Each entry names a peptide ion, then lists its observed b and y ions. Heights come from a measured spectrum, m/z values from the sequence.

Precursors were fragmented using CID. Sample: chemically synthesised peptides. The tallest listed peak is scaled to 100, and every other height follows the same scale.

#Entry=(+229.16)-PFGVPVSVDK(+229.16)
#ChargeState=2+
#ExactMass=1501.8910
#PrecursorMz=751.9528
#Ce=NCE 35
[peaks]
376.2757 [39] [y1]
474.2914 [9] [b2]
491.3027 [7] [y2]
531.3129 [39] [b3]
590.3711 [3] [y3]
630.3813 [70] [b4]
677.4031 [12] [y4]
727.4340 [2] [b5]
776.4716 [2] [y5]
826.5024 [7] [b6]
873.5243 [100] [y6]
913.5345 [4] [b7]
972.5927 [5] [y7]
1012.6029 [3] [b8]
1029.6141 [10] [y8]
1127.6299 [30] [b9]
1176.6826 [3] [y9]

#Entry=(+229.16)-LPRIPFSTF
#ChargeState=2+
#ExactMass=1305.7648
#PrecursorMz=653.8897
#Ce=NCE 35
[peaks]
267.1339 [3] [y2]
343.2543 [38] [b1]
354.1660 [2] [y3]
355.2498 [3] [b4²⁺]
403.7761 [1] [b5²⁺]
434.2398 [2] [y7²⁺]
440.3070 [2] [b2]
477.3103 [6] [b6²⁺]
482.7662 [1] [y8²⁺]
501.2344 [4] [y4]
520.8264 [14] [b7²⁺]
571.3502 [84] [b8²⁺]
596.4081 [13] [b3]
598.2871 [20] [y5]
709.4922 [9] [b4]
711.3712 [8] [y6]
867.4723 [1] [y7]
953.6134 [4] [b6]
964.5251 [100] [y8]
1040.6454 [3] [b7]
1141.6931 [3] [b8]

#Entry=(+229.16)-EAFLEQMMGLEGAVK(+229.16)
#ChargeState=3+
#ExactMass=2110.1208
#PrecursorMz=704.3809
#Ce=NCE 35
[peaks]
359.2128 [1] [b1]
376.2757 [48] [y1]
423.2683 [1] [y6²⁺]
430.2499 [1] [b2]
475.3441 [43] [y2]
517.2993 [1] [y8²⁺]
546.3813 [12] [y3]
577.3184 [3] [b3]
582.8195 [2] [y9²⁺]
603.4027 [35] [y4]
646.8488 [2] [y10²⁺]
690.4024 [47] [b4]
732.4453 [10] [y5]
767.9122 [1] [y12²⁺]
819.4450 [100] [b5]
845.5294 [2] [y6]
876.9649 [2] [y14²⁺]
902.5508 [2] [y7]
947.5035 [6] [b6]
1078.5441 [3] [b7]
1209.5845 [7] [b8]
1266.6060 [4] [b9]

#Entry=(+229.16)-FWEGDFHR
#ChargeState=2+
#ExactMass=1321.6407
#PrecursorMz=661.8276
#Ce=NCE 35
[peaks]
312.1779 [2] [y2]
377.2386 [11] [b1]
459.2463 [74] [y3]
563.3179 [5] [b2]
574.7718 [4] [b7²⁺]
631.2947 [33] [y5]
692.3605 [18] [b3]
749.3820 [2] [b4]
760.3373 [5] [y6]
864.4089 [100] [b5]
946.4166 [16] [y7]
1011.4774 [13] [b6]
1148.5363 [20] [b7]

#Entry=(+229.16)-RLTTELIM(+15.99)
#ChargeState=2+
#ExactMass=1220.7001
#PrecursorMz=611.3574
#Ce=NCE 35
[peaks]
279.1373 [9] [y2]
351.2290 [2] [b4²⁺]
386.2713 [4] [b1]
392.2214 [3] [y3]
415.7503 [38] [b5²⁺]
472.2923 [47] [b6²⁺]
499.3554 [3] [b2]
521.2640 [2] [y4]
528.8344 [100] [b7²⁺]
600.4031 [3] [b3]
701.4507 [2] [b4]
830.4933 [12] [b5]
943.5774 [31] [b6]
1056.6615 [31] [b7]

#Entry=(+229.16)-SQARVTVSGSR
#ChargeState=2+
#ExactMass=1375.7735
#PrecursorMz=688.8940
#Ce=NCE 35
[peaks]
317.2022 [18] [b1]
319.1725 [9] [y3]
406.2045 [23] [y4]
436.7612 [5] [b6²⁺]
445.2608 [18] [b2]
486.2954 [18] [b7²⁺]
505.2729 [14] [y5]
516.2979 [18] [b3]
529.8114 [9] [b8²⁺]
530.7965 [18] [y10²⁺]
558.3221 [9] [b9²⁺]
601.8382 [100] [b10²⁺]
606.3206 [32] [y6]
672.3990 [64] [b4]
705.3890 [36] [y7]
771.4675 [9] [b5]
872.5151 [14] [b6]
971.5836 [14] [b7]
1058.6156 [18] [b8]
1115.6371 [14] [b9]
1202.6691 [77] [b10]

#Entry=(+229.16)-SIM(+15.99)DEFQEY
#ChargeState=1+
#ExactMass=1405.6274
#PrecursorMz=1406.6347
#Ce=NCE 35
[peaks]
430.2863 [6] [b2]
577.3217 [5] [b3]
692.3486 [35] [b4]
821.3912 [26] [b5]
968.4597 [32] [b6]
977.3557 [1] [y7]
1090.4397 [1] [y8]
1096.5182 [51] [b7]
1225.5608 [100] [b8]

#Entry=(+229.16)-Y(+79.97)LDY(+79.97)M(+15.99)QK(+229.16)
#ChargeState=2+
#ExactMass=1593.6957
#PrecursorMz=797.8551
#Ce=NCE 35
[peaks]
376.2757 [24] [y1]
473.1999 [27] [b1]
504.3343 [12] [y2]
505.2168 [1] [y5²⁺]
586.2839 [14] [b2]
651.3697 [6] [y3]
701.3109 [100] [b3]
894.3994 [58] [y4]
944.3405 [12] [b4]
1009.4263 [12] [y5]
1091.3760 [7] [b5]
1122.5104 [23] [y6]
1219.4346 [14] [b6]